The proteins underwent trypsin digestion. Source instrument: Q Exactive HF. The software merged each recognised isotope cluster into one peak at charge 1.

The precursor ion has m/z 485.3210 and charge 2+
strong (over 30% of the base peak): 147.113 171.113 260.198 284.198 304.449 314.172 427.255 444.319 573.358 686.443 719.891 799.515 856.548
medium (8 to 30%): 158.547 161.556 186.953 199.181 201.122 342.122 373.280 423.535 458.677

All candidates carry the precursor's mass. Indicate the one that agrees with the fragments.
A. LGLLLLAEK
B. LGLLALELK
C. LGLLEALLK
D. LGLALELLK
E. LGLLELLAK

Select C (LGLLEALLK). Looking at matched b and y ions, we get 7 for A, 8 for B, 10 for C, 8 for D and 8 for E.

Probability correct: 99%
Explained peaks: y1 147.113; y2 260.198; y3 373.280; y4 444.319; y5 573.358; y6 686.443; y7 799.515; y8 856.548; b2 171.113; b3 284.198; internal LEA 314.172; internal LLEA 427.255